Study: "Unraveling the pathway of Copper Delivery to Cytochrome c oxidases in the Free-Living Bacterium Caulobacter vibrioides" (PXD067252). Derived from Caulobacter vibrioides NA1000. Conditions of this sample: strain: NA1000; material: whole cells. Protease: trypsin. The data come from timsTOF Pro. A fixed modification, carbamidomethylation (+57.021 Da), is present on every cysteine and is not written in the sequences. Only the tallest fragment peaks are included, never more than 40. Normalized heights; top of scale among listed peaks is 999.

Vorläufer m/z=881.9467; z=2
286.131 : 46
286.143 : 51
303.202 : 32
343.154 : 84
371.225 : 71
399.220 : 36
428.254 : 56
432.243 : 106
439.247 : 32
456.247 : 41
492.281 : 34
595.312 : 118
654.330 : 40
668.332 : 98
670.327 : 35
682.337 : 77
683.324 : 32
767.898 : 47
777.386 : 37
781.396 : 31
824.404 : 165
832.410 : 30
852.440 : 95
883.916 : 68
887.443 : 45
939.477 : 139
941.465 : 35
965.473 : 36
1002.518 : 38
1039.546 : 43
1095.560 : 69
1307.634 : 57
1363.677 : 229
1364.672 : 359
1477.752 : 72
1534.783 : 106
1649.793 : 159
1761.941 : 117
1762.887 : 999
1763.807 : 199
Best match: IDGLGPDGVSAVSYEVGK - very strong, 99%
Modified residues: none
Formula: C77H123N19O28
Calculated mass: 1761.8785 Da
Explained intensity: 71%
Cleavages seen: 13 of 17
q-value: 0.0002
Organism: Caulobacter vibrioides
Labelled peaks:
ion	m/z
b3	286.143
y3	303.202
a4	371.225
b4	399.220
y4	432.243
b5	456.247
y5	595.312
y13^2	654.330
b7	668.332
y6	682.337
y16^2	767.898
y7	781.396
b9	824.404
y8	852.440
y9	939.477
y11	1095.560
y13	1307.634
y14	1364.672
y15	1477.752
y16	1534.783
y17	1649.793
precursor	1762.887